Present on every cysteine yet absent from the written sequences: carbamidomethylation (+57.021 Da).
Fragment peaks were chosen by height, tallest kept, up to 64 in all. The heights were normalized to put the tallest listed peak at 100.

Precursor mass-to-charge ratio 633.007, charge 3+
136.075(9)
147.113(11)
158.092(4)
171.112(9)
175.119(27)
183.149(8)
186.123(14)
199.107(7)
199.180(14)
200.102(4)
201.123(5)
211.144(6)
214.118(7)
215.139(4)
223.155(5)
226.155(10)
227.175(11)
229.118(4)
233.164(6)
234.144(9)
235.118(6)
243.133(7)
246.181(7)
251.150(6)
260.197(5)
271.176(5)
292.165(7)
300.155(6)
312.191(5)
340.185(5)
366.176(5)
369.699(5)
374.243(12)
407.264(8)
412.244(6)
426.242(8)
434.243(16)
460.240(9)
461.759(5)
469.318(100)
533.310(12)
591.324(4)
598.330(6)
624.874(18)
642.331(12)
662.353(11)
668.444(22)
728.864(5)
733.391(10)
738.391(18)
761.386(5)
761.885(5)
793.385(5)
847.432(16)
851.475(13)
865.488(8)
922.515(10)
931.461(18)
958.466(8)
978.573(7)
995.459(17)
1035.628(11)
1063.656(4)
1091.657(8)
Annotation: b6 = 738.391; y4 = 434.243; y8 = 847.432; b7 = 851.475; y5 = 533.310; y1 = 147.113; y6 = 662.353; b8 = 922.515; y7 = 733.391; b2 = 226.155; b7^2 = 426.242; y9-NH3 = 958.466; y2 = 246.181; AEV internal = 300.155; b8^2 = 461.759; b6^2 = 369.699; HID internal = 366.176; b5 = 591.324
Candidate: KPHIDFLAQNAEVGMVK
Probability correct: 99%
Modified residues: none
Bond coverage: 12 of 16
Protein match: Proposed homoserine kinase (Cthe_1292, A3DEZ5)
Neutral mass: 1895.999 Da
Stretches of unproven order: K1-P2, H3-D5, G14-M15

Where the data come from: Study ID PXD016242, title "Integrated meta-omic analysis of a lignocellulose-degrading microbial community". The peptides result from digestion with trypsin. Spectra were recorded on Q Exactive using HCD fragmentation.